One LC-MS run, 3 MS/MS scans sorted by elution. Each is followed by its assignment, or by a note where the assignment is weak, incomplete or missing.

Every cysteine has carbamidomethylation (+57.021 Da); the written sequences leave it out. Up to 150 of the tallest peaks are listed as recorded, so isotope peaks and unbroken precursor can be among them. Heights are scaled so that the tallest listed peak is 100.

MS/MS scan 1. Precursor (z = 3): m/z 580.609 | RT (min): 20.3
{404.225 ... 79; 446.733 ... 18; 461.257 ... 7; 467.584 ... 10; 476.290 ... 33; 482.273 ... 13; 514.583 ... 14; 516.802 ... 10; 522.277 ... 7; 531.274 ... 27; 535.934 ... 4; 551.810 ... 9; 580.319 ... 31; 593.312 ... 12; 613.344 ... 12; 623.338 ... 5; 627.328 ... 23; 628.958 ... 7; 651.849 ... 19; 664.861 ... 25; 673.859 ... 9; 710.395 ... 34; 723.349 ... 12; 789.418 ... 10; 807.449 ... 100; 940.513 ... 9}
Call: (pyro)-QSPGSTS(ph)PKPPHTLSR (low) / (pyro)-QSPGS(ph)TSPKPPHTLSR (very low) / (pyro)-QS(ph)PGSTSPKPPHTLSR (very low) / (pyro)-QSPGST(ph)SPKPPHTLSR (very low)
Matched peaks (first sequence): 807.45 is y_7 | 404.23 is y_7²⁺ | 710.40 is y_6 | 613.34 is y_5 | 516.80 is y_9²⁺ | 673.86 is y_13-H3PO4²⁺

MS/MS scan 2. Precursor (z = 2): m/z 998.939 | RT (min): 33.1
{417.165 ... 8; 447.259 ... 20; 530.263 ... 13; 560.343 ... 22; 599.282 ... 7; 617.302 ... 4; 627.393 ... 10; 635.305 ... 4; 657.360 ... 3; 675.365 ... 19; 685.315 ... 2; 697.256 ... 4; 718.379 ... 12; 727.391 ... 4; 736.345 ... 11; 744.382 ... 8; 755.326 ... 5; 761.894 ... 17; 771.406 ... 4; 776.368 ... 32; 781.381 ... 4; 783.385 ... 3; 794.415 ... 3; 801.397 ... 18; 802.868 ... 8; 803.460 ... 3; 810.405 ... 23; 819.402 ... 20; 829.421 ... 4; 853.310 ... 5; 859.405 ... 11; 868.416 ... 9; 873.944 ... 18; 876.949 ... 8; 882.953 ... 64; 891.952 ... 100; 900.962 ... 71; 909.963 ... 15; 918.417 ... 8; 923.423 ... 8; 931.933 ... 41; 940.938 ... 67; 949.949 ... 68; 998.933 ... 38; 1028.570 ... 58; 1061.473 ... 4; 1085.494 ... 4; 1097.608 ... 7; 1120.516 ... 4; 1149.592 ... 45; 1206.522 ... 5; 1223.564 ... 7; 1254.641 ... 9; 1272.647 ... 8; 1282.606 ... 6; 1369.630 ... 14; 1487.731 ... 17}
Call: YPSS(ph)ISSS(ph)PQKDLTQAK (moderate) / YPS(ph)SISSS(ph)PQKDLTQAK (very low)
Matched peaks (first sequence): 949.95 is p-H3PO4²⁺ | 1028.57 is y_9 | 998.93 is p²⁺ | 776.37 is y_14-H3PO4²⁺ | 560.34 is y_5 | 447.26 is y_4 | 675.37 is y_6 | 1369.63 is y_12 | 530.26 is b_5-H3PO4 | 868.42 is y_16-H3PO4²⁺ | 1097.61 is y_10-H3PO4 | 1282.61 is y_11 | 697.26 is b_6-H2O | 617.30 is b_6-H3PO4 | 803.46 is y_7 | 657.36 is y_6-H2O | 685.32 is y_12²⁺

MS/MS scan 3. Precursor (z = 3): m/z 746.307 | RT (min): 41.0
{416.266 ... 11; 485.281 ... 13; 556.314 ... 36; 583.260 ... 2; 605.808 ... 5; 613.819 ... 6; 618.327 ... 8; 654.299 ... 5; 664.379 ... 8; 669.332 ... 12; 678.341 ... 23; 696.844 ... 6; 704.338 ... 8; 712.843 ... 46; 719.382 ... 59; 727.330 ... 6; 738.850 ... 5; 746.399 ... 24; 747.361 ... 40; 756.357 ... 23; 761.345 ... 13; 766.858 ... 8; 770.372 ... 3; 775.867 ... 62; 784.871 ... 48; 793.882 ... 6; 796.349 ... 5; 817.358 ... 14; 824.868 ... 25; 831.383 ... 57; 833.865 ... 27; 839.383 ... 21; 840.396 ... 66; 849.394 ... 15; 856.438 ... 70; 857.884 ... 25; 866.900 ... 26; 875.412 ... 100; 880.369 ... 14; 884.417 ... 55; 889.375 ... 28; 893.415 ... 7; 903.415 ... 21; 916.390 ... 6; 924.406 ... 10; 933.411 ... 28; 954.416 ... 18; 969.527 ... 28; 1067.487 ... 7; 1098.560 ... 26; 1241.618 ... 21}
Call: SWAQGS(ph)SEQELHYAS(ph)LQR (low) / SWAQGSS(ph)EQELHYAS(ph)LQR (very low) / S(ph)WAQGSSEQELHYAS(ph)LQR (very low)
Matched peaks (first sequence): 856.44 is y_7-H3PO4 | 719.38 is y_6-H3PO4 | 556.31 is y_5-H3PO4 | 969.53 is y_8-H3PO4 | 933.41 is y_16-H3PO4²⁺ | 833.87 is y_14-H3PO4²⁺ | 1098.56 is y_9-H3PO4 | 678.34 is y_11-H3PO4²⁺ | 954.42 is y_7 | 817.36 is y_6 | 485.28 is y_4-H3PO4 | 416.27 is y_3 | 1067.49 is y_8 | 727.33 is y_11²⁺ | 613.82 is y_10-H3PO4²⁺ | 654.30 is y_5 | 583.26 is y_4

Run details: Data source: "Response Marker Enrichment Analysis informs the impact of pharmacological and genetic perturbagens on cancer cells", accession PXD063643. The sample originates from Homo sapiens. This study builds and validates an enrichment method, Response Marker Enrichment Analysis, for inferring the effects of drugs on cancer cells from proteomics data. In this phosphoproteomics set, three acute myeloid leukaemia cell lines (P31/FUJ, MV4-11, HL-60) were treated with cytarabine for 2, 6 or 24 hours or left as controls, in triplicate, to build compound activity marker signatures. Conditions of this sample: strain: P31/FUJ; material: acute myeloid leukaemia cell line cells; health: acute myeloid leukaemia; treatment: cytarabine; dose: 2 µM; time: 2 h; extract: phosphopeptide enrichment (TiO2). For digestion, trypsin was used. Acquisition was done on Q Exactive.